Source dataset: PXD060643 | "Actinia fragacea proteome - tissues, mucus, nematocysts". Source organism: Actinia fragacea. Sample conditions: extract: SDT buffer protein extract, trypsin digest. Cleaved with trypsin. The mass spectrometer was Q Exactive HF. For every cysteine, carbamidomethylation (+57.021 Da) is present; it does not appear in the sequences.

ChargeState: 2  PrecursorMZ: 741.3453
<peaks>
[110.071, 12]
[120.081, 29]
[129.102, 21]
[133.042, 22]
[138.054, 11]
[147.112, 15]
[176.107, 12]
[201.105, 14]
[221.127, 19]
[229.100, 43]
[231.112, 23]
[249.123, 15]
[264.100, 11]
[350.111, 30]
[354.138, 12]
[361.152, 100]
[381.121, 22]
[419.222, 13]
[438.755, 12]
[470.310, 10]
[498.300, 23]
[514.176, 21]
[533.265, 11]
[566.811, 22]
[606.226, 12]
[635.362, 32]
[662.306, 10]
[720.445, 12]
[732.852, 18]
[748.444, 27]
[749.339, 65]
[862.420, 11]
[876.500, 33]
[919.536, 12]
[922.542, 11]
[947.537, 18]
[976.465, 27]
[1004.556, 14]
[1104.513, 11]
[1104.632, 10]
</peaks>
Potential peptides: {"FTEQNISENSNAK": "high"}
Elemental formula: C61H96N18O25; Monoisotopic mass: 1480.6794 Da; Precursor mass error: -2.3 ppm; Protein: Uncharacterized protein LOC116287253 isoform X1 (LOC116287253, A0A6P8H2A9); Protein positions: 2245-2257; Precursor neutral mass: 1480.676 Da; Peptide ends: one end was not made by the enzyme; Order not shown by the fragments: F1-T2, S10-A12
Annotation:
120.081 immonium F
129.102 y1-H2O
147.112 y1
221.127 a2
231.112 b2-H2O
249.123 b2
419.222 y4
533.265 y5
662.306 y6
749.339 y7
862.420 y8
976.465 y9
1104.513 y10